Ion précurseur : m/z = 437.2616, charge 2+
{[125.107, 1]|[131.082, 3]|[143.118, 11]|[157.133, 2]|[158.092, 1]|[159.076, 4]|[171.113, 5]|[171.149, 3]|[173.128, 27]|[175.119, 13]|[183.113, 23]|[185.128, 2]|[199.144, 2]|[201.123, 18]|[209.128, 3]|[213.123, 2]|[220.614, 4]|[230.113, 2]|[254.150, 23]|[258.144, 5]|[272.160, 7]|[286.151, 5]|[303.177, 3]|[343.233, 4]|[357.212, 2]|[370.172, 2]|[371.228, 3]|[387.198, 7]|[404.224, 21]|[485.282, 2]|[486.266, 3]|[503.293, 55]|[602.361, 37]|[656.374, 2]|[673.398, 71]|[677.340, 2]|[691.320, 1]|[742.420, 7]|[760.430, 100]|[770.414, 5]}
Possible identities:
* SLAVVATGR - good
Mods: none | Elemental formula: C37H68N12O12 | Monoisotopic mass: 872.5080 Da | Precursor mass error: +0.8 ppm | Bonds covered: 5 of 8 | Stretches of unproven order: S1-L2, A6-G8
Assigned peaks:
131.082 int(TG-CO)
143.118 int(AV-CO)
157.133 int(LA-CO)
158.092 y1-NH3+
159.076 int(TG)
171.113 int(AV)
171.149 int(VV-CO)
173.128 a2+
175.119 y1+
183.113 b2-H2O+
185.128 int(LA)
199.144 int(VV)
201.123 b2+
230.113 int(ATG)
254.150 b3-H2O+
272.160 b3+
343.233 a4+
371.228 b4+
387.198 y4-NH3+
404.224 y4+
485.282 y5-H2O+
486.266 y5-NH3+
503.293 y5+
602.361 y6+
656.374 y7-NH3+
673.398 y7+

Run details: Peptides were generated by digestion with trypsin.